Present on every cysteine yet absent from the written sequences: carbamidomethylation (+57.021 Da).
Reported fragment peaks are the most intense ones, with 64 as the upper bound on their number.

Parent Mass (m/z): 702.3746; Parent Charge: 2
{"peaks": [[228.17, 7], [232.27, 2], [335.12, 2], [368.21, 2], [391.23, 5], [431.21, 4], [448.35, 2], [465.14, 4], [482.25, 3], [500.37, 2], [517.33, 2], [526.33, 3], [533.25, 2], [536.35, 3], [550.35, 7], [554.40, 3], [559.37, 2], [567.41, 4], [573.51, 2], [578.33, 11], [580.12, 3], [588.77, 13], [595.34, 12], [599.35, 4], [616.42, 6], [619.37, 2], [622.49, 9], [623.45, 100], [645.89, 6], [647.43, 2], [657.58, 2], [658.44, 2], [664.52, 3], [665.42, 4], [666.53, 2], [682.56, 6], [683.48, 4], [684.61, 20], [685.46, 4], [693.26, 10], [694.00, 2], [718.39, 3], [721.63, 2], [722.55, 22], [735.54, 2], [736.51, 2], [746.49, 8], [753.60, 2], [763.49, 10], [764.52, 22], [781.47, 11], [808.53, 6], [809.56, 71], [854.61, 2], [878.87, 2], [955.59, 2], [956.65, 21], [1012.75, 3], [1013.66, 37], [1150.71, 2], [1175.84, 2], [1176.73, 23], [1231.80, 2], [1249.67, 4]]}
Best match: LNYGFSVPNSAVK(+8)
Conf.: 99%
Next best: none in contention
PTMs: a heavy SILAC label on K13; Formula: C58[13C]6H98N14[15N]2O19; Monoisotopic mass: 1402.7336 Da; Error: +0.7 ppm; Intensity explained: 76%; Backbone bonds with an ion: 10 of 12; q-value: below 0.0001; From protein: Clumping factor A (clfA, Q53653); Residues: 259-271; Residues whose order the peaks leave open: N9-A11
Fragment assignments: 623.45 = y6 | 809.56 = y8 | 1013.66 = y10 | 1176.73 = y11 | 764.52 = b7-NH3 | 722.55 = y7 | 956.65 = y9 | 588.77 = y11^2+ | 595.34 = b5 | 781.47 = b7 | 578.33 = b5-NH3 | 693.26 = prec-H2O^2+ | 763.49 = b7-H2O | 228.17 = b2 | 645.89 = y12^2+ | 682.56 = b6 | 391.23 = b3 | 567.41 = a5 | 431.21 = b4-NH3 | 665.42 = b6-NH3 | 1249.67 = b12 | 526.33 = y5 | 664.52 = b6-H2O | 1231.80 = b12-H2O | 448.35 = b4 | 666.53 = b6-NH3 iso1 | 1150.71 = b11

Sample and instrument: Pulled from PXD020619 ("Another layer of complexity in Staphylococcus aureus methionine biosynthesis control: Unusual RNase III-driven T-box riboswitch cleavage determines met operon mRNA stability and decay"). The sample material stems from Staphylococcus aureus subsp. aureus str. Newman. Enzyme used for proteolysis: trypsin. Fragmented by CID. Fragment masses are of low resolution, good to about 0.5 m/z.